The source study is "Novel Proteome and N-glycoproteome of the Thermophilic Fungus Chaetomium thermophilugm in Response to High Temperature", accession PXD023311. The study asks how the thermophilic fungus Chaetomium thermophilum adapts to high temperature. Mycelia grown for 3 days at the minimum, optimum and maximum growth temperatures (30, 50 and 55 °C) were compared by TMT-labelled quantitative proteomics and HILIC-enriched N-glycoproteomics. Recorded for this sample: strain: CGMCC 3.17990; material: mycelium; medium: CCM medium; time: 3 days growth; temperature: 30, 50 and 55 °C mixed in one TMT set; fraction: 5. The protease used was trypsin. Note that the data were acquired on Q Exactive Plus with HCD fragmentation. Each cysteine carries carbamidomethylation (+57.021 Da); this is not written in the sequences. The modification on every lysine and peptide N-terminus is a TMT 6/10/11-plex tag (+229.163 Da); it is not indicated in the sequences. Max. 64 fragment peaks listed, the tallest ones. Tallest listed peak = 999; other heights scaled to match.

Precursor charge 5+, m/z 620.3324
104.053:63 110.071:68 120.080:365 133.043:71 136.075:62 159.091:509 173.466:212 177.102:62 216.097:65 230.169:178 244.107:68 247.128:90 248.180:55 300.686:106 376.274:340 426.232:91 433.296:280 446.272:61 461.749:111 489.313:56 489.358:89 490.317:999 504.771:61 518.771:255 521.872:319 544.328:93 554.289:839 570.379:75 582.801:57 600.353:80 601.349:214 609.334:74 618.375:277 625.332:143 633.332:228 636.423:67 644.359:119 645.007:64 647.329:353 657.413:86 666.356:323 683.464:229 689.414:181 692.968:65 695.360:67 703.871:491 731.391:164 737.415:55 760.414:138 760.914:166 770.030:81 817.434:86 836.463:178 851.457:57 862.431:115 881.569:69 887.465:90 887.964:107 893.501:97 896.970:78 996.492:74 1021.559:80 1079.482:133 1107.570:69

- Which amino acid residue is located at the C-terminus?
  K, that is, lysine.

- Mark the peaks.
  110.071  Imm-H
120.080  Imm-F
159.091  Imm-W
216.097  int NT
230.169  cleaved tag
244.107  int GW
376.274  y1
426.232  b5(2+)
433.296  y2
461.749  b6(2+)
490.317  y3
518.771  b7(2+)
554.289  b8(2+)
600.353  b3
601.349  y4-NH3
618.375  y4
647.329  b9(2+)
689.414  y5
695.360  b10-NH3(2+)
703.871  b10(2+)
737.415  b4
760.414  b11(2+)
760.914  b11(2+) 13C
817.434  b12(2+)
851.457  b5
887.465  b14-H2O(2+)
887.964  b14-H2O(2+) 13C
893.501  y7
1021.559  y9
1107.570  b8

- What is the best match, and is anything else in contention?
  {"IEQHNANAWLLNTGWVGAGFAQGGK": "99%"}